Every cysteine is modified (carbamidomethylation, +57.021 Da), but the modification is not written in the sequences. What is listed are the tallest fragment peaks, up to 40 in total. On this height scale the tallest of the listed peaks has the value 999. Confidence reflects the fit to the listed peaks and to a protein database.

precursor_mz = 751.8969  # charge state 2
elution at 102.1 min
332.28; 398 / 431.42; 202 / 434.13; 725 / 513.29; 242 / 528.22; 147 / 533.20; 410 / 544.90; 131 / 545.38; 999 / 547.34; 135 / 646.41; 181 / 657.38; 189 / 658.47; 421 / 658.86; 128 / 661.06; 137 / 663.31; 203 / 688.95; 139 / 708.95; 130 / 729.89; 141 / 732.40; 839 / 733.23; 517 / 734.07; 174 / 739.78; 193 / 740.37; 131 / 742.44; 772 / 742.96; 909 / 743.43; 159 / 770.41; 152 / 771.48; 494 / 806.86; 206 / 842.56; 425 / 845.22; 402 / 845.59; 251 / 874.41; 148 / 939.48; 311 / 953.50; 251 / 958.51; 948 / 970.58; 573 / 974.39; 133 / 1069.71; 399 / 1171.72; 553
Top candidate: [Formyl]-QGGYVQALINVNAK (0.90)
Modifications: formylation on the N-terminus; Elemental formula: C66H107N19O21; Matched intensity: 66%; Cleavages seen: 8 of 13; From protein: Uncharacterized protein (AB1Y20_015490, A0AB34K346); Location: 152-165; Protein's organism: Prymnesium parvum; Observed mass: 1501.779 Da; Residues whose order the peaks leave open: Q1-Y4, N12-K14
Identified fragments:
  332.28 y3+
  431.42 y4+
  545.38 y5+
  658.47 y6+
  771.48 y7+
  842.56 y8+
  970.58 y9+
  1069.71 y10+
  434.13 b4+
  533.20 b5+
  732.40 b7+
  845.59 b8+
  958.51 b9+
  1171.72 b11+
  528.22 y5-NH3+
  742.96 precursor-H2O++
  733.23 b7+ 13C

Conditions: Sample species: Prymnesium parvum. Conditions of this sample: strain: 12B1; material: lyophilized cell pellet; extract: tryptic peptides (urea/SDS lysate). The peptides come from proteins digested with trypsin. Spectra were recorded on Orbitrap Fusion using CID fragmentation. Fragment masses are of low resolution, good to about 0.5 m/z.